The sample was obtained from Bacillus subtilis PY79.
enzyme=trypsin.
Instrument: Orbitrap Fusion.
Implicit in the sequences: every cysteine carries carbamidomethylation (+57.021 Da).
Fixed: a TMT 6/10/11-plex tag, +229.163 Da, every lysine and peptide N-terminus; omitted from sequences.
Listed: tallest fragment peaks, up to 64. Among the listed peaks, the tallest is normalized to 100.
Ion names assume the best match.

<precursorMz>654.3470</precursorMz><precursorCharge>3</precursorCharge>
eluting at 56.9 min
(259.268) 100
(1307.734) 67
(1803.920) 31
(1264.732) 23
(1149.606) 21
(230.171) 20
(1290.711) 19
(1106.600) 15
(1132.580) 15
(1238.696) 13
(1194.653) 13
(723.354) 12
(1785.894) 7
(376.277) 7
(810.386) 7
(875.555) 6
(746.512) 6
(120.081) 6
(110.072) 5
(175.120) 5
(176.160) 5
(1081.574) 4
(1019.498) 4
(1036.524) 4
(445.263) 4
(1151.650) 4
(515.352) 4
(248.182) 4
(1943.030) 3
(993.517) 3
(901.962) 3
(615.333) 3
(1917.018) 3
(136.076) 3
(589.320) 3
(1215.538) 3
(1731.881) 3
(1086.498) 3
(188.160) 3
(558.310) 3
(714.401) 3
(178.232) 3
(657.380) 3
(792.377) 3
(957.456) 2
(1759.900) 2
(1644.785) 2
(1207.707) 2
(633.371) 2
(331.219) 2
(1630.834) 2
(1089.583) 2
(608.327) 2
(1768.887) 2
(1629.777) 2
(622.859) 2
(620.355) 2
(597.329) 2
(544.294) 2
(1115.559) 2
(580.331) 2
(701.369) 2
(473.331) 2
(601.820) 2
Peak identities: {"y1 +R": 175.12, "y4 +TIK": 746.51, "y5 +E": 875.56, "y8 +SFE": 1238.70, "y11 +NYD": 1630.83, "b1 +T": 331.22, "b2 +N": 445.26, "b3 +Y": 608.33, "b4 +D": 723.35, "b5 +S": 810.39, "b6 +F": 957.46, "b7 +E": 1086.50, "b8 +E": 1215.54, "y2-NH3": 515.35, "b5-H2O": 792.38, "a3": 580.33, "Imm-F": 120.08, "Imm-Y": 136.08, "whole tag": 230.17}
ID: TNYDSFEETIKR, probability 0.90
Modifications: only the fixed ones
Formula: C81[13C]8H139N19[15N]2O28
Monoisotopic mass: 1960.0308 Da
Precursor mass error: -5.9 ppm
Share of listed intensity explained: 20%
Backbone bonds with an ion: 9 of 11
Source protein: Uncharacterized membrane protein YhaH (yhaH, O07516)
Position in protein: 39-50
Species: Bacillus subtilis
Stretches of unproven order: T9-K11